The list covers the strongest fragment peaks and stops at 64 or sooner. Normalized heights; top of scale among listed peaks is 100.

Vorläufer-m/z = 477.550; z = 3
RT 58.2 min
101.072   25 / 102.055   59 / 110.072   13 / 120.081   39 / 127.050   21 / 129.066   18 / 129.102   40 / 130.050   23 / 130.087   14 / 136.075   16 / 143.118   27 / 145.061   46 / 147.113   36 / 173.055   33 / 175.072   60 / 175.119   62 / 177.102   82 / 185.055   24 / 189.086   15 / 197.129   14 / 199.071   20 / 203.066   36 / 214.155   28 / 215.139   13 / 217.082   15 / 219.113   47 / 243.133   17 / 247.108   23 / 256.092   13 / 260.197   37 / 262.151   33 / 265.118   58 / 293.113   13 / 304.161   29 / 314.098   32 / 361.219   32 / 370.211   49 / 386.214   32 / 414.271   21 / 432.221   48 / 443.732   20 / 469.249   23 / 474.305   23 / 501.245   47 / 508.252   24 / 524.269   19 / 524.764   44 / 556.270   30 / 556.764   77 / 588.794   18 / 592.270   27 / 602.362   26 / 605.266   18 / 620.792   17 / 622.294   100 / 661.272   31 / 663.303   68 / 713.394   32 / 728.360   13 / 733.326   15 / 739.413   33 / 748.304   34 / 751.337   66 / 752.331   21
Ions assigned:
- 175.119: y1
- 262.151: y2
- 361.219: y3
- 474.305: y4
- 602.362: y5
- 739.413: y6
- 370.211: y6²⁺
- 443.732: y7²⁺
- 501.245: y8²⁺
- 173.055: b2
- 469.249: y8-CH4SO²⁺
- 556.270: y9-H2O²⁺
- 556.764: y9-NH3²⁺
- 620.792: y10-H2O²⁺
- 145.061: a2
- 101.072: immonium Q
- 102.055: immonium E
- 110.072: immonium H
Candidate sequences: {"DGEQDM[Oxidation]HQLVSR": "99%"}
Molecular formula: C56H91N19O23S
Calculated monoisotopic mass: 1429.6256 Da
Backbone bonds with an ion: 9 of 11
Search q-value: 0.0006
Order not fixed by the main ion series: D1-G2, E3-Q4

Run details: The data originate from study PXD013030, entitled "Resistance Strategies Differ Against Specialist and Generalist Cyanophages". Conditions of this sample: organism: Synechococcus; treatment: cyanophage infection. Protease: trypsin. Instrument = Q Exactive; fragmentation = HCD.